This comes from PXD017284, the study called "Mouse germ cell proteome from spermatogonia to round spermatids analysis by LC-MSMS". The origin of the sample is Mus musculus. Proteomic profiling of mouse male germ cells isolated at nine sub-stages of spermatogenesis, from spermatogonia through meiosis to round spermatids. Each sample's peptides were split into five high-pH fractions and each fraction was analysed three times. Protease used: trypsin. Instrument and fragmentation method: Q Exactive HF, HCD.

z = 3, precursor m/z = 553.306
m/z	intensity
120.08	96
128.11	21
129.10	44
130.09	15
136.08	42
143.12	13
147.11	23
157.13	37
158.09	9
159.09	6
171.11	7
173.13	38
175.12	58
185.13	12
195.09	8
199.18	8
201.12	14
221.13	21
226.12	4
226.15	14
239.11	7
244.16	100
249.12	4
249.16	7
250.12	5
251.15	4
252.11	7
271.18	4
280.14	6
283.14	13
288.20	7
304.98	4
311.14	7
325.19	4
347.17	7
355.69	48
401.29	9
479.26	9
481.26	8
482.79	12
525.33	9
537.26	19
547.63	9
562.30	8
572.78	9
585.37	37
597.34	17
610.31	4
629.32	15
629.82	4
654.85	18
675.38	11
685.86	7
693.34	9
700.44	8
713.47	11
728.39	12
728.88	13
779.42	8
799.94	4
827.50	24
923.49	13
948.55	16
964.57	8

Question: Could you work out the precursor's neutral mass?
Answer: Take the m/z, subtract 1.00728, multiply what remains by 3, and you get 1656.896 Da.

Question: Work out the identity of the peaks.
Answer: 120.08 is immonium F | 175.12 is y1 | 355.69 is b6++ | 537.26 is b9++ | 948.55 is y8 | 629.32 is b11++ | 572.78 is b10++ | 693.34 is b6-NH3 | 547.63 is precursor-NH3+++ | 158.09 is y1-NH3 | 401.29 is y3 | 481.26 is b4-NH3 | 700.44 is y6 | 685.86 is b12++ | 347.17 is b6-NH3++ | 288.20 is y2 | 271.18 is y2-NH3

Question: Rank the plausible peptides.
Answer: RGQRPDFTDAIILR
Match probability: 0.99

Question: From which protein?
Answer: Developmentally-regulated GTP-binding protein 2 (Drg2, Q9QXB9), residues 297 to 310.